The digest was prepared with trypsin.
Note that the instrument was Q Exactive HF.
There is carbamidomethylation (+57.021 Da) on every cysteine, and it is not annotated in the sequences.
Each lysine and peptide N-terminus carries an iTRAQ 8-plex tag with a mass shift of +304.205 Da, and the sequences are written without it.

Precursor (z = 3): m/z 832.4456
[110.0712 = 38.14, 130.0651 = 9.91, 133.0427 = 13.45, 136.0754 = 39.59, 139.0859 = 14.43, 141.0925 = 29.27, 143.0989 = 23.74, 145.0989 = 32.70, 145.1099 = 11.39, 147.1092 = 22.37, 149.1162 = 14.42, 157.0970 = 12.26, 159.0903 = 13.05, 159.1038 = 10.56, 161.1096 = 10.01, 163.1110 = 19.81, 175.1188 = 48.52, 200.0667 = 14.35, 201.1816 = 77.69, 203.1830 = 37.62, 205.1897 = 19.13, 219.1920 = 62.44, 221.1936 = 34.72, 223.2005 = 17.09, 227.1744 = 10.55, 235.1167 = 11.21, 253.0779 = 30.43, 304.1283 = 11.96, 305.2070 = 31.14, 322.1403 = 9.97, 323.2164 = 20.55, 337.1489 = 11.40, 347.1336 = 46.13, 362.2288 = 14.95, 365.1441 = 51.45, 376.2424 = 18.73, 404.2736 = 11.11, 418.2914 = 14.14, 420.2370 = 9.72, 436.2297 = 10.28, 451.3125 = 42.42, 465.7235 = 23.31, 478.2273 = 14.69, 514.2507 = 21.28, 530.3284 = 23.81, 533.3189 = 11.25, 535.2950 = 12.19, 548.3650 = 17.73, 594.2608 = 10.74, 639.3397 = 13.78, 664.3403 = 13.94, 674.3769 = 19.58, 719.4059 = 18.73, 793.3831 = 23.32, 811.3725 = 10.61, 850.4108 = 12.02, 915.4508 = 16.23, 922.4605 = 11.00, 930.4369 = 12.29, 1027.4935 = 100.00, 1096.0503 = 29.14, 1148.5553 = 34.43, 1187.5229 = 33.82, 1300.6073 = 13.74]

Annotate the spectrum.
{"175.1188": "y1+ +R", "530.3284": "y4+ +ELL", "922.4605": "y7+ +NYD", "1148.5553": "y9+ +PE", "362.2288": "b1+ +G", "639.3397": "b3+ +YN", "915.4508": "b5+ +FE", "674.3769": "b6++ +K", "1096.0503": "b13-NH3++", "136.0754": "imm. Y"}

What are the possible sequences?
1. GYNFEKPENYDELLR	90%

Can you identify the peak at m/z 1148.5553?
m/z 1148.5553 is labelled y9+, which refers to the last 9 residues (PENYDELLR), charge 1+.

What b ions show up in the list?
b1, b3, b5 and b6.

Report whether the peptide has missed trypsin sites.
The peptide contains none.

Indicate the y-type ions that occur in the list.
y1, y4, y7 and y9.